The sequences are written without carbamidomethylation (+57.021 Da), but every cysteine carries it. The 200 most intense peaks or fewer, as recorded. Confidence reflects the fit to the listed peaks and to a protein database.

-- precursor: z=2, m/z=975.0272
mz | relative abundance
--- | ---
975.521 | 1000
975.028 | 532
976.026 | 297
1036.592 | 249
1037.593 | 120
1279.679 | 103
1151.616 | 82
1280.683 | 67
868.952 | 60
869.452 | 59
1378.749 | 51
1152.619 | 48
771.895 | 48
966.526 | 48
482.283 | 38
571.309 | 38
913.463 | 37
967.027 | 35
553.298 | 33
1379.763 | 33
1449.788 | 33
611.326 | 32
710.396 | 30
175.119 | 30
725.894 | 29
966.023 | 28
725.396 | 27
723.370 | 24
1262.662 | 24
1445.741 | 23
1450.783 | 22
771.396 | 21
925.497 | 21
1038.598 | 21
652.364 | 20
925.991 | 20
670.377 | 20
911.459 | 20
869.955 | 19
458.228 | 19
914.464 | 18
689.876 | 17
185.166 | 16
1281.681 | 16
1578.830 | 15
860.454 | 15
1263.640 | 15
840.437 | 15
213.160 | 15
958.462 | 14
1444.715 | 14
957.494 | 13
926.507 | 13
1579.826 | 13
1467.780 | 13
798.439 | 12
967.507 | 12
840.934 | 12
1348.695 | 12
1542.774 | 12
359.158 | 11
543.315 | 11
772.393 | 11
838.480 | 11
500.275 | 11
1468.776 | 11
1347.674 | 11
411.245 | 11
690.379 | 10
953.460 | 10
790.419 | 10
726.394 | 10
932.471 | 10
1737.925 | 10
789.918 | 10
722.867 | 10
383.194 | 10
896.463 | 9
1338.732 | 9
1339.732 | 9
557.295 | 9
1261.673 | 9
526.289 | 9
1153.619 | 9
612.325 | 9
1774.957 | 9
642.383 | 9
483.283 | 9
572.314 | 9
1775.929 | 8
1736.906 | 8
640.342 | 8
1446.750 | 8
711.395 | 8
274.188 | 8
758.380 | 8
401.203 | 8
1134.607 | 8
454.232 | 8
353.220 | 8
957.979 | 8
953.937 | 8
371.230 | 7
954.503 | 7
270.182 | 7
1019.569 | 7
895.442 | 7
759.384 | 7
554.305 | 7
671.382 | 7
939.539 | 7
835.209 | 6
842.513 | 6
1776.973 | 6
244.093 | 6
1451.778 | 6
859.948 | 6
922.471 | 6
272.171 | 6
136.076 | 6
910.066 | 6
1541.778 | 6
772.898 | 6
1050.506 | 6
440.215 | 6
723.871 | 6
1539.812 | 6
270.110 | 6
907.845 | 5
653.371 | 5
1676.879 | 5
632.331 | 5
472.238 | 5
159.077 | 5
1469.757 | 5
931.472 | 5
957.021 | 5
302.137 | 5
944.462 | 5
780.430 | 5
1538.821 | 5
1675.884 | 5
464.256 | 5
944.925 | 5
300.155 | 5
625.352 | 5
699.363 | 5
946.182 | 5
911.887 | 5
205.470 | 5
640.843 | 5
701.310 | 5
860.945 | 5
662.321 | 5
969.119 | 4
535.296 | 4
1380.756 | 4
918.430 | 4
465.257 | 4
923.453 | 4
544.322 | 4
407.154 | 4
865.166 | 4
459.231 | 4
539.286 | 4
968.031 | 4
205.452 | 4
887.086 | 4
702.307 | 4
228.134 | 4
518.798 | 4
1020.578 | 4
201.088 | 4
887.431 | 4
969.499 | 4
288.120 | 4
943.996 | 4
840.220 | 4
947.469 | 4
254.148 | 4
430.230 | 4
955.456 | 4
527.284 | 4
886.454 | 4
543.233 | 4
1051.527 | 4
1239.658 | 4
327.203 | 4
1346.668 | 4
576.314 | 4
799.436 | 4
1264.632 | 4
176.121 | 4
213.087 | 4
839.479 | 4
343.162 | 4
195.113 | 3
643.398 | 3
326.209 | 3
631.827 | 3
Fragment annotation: precursor(2+) (975.03), y9 (1036.59), y9 M+1 (1037.59), y11 (1279.68), y10 (1151.62), y11 M+1 (1280.68), y16(2+) (868.95), y16(2+) M+1 (869.45), y12 (1378.75), y10 M+1 (1152.62), precursor-17(2+) (966.53), y4 (482.28), b6 (571.31), b9 (913.46), precursor-17(2+) M+1 (967.03), b6-18 (553.30), y12 M+1 (1379.76), y13 (1449.79), y5 (611.33), y6 (710.40), y1 (175.12), y13(2+) M+1 (725.89), precursor-18(2+) (966.02), y13(2+) (725.40), y11-17 (1262.66), y13 M+1 (1450.78), y17(2+) (925.50), y9 M+2 (1038.60), b7-18 (652.36), y17(2+) M+1 (925.99), b7 (670.38), y16(2+) M+2 (869.96), b9 M+1 (914.46), y12(2+) (689.88), a2 (185.17), y11 M+2 (1281.68), y14 (1578.83), y15(2+) (840.44), b2 (213.16), y14 M+1 (1579.83), b14 (1467.78), b8 (798.44), y15(2+) M+1 (840.93), internal GTEA (359.16), a6 (543.32), b5 (500.28), b14 M+1 (1468.78), y3 (411.25), y12(2+) M+1 (690.38), y14(2+) M+1 (790.42), y13(2+) M+2 (726.39), y14(2+) (789.92), b13 (1338.73), b13 M+1 (1339.73), y11-18 (1261.67), y10 M+2 (1153.62), y5 M+1 (612.33), b17 (1774.96), a7 (642.38), y4 M+1 (483.28), b6 M+1 (572.31), y16 (1736.91), y11(2+) (640.34), y6 M+1 (711.40), y2 (274.19), internal LGTE (401.20), b4-18 (353.22), b4 (371.23), b3 (270.18), y9-17 (1019.57), b6-18 M+1 (554.31), b7 M+1 (671.38), y8 (939.54), internal QD (244.09), y13 M+2 (1451.78), y16-18(2+) (859.95), internal VQDP (440.22), b15 M+1 (1539.81), internal GTE-18 (270.11), b7-18 M+1 (653.37), b16 M+1 (1676.88), y11-17(2+) M+1 (632.33), internal GT (159.08), internal TEA (302.14), b8-18 (780.43), b15 (1538.82), b16 (1675.88), internal EAV (300.16), y11(2+) M+1 (640.84), y12 M+2 (1380.76), a6 M+1 (544.32), internal VQ (228.13), y9(2+) (518.80), y9-17 M+1 (1020.58), internal EA (201.09), internal GTE (288.12), b12 (1239.66), internal PTK (327.20), y10(2+) (576.31), b8 M+1 (799.44), y1 M+1 (176.12), internal DP (213.09), internal VQD (343.16), y11-17(2+) (631.83)
First choice: VLGTEAVQDPTKVEAHVR
Estimated confidence: secure
Also possible: none found
Modifications: none | Monoisotopic mass: 1948.0378 Da | Share of listed intensity explained: 56% | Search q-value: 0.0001 | From protein: U4/U6 small nuclear ribonucleoprotein Prp3 (PRPF3, O43395) | Residues: 484-501 | Species: Homo sapiens | Precursor neutral mass: 1948.040 Da

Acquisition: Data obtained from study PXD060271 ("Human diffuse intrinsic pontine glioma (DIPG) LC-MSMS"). Source organism: Homo sapiens. Recorded for this sample: material: cells; extract: anti-Flag immunoprecipitation. The peptides result from digestion with trypsin. Fragmentation was carried out by HCD, with Q Exactive HF as the instrument.